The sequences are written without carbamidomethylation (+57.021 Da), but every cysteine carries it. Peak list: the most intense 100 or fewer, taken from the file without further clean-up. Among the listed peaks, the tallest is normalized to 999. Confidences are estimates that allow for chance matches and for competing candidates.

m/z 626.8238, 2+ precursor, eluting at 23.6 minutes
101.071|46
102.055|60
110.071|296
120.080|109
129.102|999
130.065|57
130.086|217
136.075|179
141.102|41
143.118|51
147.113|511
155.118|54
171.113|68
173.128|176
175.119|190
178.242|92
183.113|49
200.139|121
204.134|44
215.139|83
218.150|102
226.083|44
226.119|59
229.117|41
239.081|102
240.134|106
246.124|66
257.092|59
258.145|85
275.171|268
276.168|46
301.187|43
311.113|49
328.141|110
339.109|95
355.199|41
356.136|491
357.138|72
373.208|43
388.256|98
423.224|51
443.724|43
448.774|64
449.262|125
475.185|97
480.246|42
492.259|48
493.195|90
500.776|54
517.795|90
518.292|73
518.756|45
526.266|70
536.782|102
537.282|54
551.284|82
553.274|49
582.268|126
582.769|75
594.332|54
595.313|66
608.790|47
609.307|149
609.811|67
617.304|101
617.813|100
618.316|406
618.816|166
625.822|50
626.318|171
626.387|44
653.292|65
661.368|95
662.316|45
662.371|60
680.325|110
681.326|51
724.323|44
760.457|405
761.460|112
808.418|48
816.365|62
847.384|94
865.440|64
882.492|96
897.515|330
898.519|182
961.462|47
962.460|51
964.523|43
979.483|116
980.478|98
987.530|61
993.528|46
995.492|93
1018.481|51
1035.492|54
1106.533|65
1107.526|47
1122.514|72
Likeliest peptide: W[Dioxidation]HHGTLTIGAK (highly likely, 90%)
PTMs: dioxidation on W1
Chemical formula: C56H85N17O16
Share of listed intensity explained: 54%
Bonds covered: 7 of 10
Neutral mass: 1251.633 Da
Assigned peaks: 129.102 (y1-H2O+) | 147.113 (y1+) | 356.136 (b2+) | 618.316 (precursor-NH3++) | 760.457 (y8+) | 897.515 (y9+) | 110.071 (immonium H) | 275.171 (y3+) | 130.086 (y1-NH3+) | 898.519 (y9+ isotope) | 618.816 (precursor-NH3++ isotope) | 449.262 (y9++) | 200.139 (y2-H2O+) | 761.460 (y8+ isotope) | 328.141 (a2+) | 218.150 (y2+) | 388.256 (y4+) | 475.185 (b3-H2O+) | 847.384 (b7-H2O+) | 493.195 (b3+) | 517.795 (y10++) | 258.145 (y3-NH3+) | 215.139 (int(TL)) | 518.292 (y10++ isotope) | 357.138 (b2+ isotope) | 171.113 (int(IG)) | 1106.533 (b10+) | 1035.492 (b9+) | 143.118 (int(IG-CO)) | 373.208 (int(GTLT))

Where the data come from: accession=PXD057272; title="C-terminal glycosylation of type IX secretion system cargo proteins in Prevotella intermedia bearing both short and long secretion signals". Taxonomy: Prevotella intermedia ATCC 25611 = DSM 20706. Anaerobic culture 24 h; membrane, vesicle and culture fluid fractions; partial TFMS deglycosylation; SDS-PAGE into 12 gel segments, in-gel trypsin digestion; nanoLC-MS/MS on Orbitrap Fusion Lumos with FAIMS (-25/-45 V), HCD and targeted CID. Experimental condition: strain: ATCC 25611; medium: brain-heart infusion and tryptic soy broth with hemin, vitamin K and cysteine; time: 24 h growth. The proteins underwent trypsin digestion. Tandem mass spectra were obtained on Orbitrap Fusion Lumos.